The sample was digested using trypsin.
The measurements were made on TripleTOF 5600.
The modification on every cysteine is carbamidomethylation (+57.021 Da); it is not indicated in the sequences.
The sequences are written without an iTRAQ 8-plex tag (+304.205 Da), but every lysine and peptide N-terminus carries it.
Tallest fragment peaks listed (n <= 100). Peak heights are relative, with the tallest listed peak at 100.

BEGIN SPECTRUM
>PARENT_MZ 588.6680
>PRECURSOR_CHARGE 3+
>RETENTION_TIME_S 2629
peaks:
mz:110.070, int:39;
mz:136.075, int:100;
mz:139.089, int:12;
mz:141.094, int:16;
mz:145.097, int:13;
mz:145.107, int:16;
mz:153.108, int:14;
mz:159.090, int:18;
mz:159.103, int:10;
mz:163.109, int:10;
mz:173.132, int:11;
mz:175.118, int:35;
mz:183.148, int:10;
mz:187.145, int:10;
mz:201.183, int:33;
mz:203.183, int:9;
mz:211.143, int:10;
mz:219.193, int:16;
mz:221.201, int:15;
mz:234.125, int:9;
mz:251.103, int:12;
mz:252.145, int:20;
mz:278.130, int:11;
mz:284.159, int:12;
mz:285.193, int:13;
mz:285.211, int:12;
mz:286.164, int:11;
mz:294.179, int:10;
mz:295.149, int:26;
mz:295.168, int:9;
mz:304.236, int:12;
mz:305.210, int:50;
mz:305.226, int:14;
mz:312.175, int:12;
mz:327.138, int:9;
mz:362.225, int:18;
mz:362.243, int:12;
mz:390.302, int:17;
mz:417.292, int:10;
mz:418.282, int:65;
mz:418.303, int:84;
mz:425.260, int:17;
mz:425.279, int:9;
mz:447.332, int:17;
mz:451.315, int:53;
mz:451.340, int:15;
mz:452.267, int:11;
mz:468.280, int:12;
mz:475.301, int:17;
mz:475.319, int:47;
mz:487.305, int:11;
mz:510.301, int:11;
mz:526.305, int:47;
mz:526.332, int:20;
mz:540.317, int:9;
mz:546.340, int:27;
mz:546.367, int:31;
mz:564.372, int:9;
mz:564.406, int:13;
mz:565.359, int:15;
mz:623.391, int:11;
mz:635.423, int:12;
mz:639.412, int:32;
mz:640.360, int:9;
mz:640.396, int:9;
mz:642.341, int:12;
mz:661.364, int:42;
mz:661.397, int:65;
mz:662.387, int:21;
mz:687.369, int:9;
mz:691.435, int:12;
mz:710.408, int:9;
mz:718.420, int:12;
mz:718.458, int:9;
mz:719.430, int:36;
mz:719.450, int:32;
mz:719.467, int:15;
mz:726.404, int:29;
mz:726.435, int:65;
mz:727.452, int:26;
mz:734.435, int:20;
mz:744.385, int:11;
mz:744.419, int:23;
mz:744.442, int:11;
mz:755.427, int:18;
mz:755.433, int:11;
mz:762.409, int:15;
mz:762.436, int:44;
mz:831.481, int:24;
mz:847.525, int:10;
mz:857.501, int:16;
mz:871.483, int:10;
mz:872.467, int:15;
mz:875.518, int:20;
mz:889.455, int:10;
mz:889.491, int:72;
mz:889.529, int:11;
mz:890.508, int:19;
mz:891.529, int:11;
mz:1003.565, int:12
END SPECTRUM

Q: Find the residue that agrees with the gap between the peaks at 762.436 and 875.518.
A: Taking the difference yields 113.082, in agreement with leucine or isoleucine (L/I), residue mass 113.084.

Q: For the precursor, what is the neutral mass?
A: That works out to 1762.982 Da: (m/z − 1.00728) × 3.

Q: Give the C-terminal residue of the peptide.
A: R (arginine).

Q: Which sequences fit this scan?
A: IQDTLYSLTLHR
Match confidence: firm, 99%
Other contenders: nothing close

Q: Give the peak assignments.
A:
| m/z | ion |
|---|---|
| 110.07 | immonium H |
| 136.08 | immonium Y |
| 175.12 | y1 |
| 295.15 | y2-NH3 |
| 312.18 | y2 |
| 390.30 | a1 |
| 418.30 | b1 |
| 425.26 | y3 |
| 526.31 | y4 |
| 726.44 | y6 |
| 734.44 | a4 |
| 744.42 | b4-H2O |
| 762.44 | b4 |
| 847.53 | a5 |
| 857.50 | b5-H2O |
| 871.48 | y7-H2O |
| 872.47 | y7-NH3 |
| 875.52 | b5 |
| 889.49 | y7 |